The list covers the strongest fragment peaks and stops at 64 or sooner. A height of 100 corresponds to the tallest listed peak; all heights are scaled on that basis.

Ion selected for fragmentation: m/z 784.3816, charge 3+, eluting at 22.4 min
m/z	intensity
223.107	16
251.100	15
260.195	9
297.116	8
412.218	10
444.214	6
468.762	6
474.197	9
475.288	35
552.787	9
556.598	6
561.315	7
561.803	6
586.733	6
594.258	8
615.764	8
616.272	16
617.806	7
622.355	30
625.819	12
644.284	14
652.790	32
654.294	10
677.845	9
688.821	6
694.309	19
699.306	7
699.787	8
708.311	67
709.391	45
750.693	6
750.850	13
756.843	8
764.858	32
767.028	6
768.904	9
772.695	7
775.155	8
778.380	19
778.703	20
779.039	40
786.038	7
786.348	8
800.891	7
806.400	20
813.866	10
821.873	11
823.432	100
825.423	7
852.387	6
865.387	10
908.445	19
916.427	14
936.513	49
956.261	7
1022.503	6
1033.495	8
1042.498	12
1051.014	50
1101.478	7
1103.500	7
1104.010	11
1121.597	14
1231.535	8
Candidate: SYGQTKSYGEEGQLNSFSQLK, 0.99
Modifications: none | Calculated mass: 2350.1077 Da | Precursor error: +6.5 ppm | Backbone bonds with an ion: 11 of 20
Labelled peaks:
223.107	16	a2
251.100	15	b2
260.195	9	y2
297.116	8	none
412.218	10	y7^2+
444.214	6	none
468.762	6	y8^2+
474.197	9	none
475.288	35	y4
552.787	9	y10-NH3^2+
556.598	6	none
561.315	7	none
561.803	6	none
586.733	6	none
594.258	8	none
615.764	8	b11^2+
616.272	16	none
617.806	7	none
622.355	30	y5
625.819	12	y11^2+
644.284	14	b12^2+
652.790	32	none
654.294	10	none
677.845	9	none
688.821	6	none
694.309	19	none
699.306	7	b13-H2O^2+
699.787	8	b13-NH3^2+
708.311	67	b13^2+
709.391	45	y6
750.693	6	none
750.850	13	none
756.843	8	none
764.858	32	b14^2+
767.028	6	none
768.904	9	none
772.695	7	none
775.155	8	none
778.380	19	p-H2O^3+
778.703	20	p-NH3^3+
779.039	40	p-NH3^3+ iso1
786.038	7	none
786.348	8	none
800.891	7	none
806.400	20	y7-NH3
813.866	10	none
821.873	11	b15^2+
823.432	100	y7
825.423	7	none
852.387	6	none
865.387	10	b16^2+
908.445	19	none
916.427	14	none
936.513	49	y8
956.261	7	none
1022.503	6	y18^2+
1033.495	8	none
1042.498	12	y19-NH3^2+
1051.014	50	y19^2+
1101.478	7	b10
1103.500	7	none
1104.010	11	none
1121.597	14	y10
1231.535	8	none

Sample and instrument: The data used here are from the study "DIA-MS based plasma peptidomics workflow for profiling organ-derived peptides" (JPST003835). The sample analysed here came from Mus musculus. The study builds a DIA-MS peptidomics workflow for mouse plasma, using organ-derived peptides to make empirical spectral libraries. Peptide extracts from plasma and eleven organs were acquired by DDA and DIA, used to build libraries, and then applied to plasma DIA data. Sample details: material: muscle; extract: endogenous peptide extract. These are peptides measured without any protease digest. Measurements were performed with timsTOF HT as the instrument.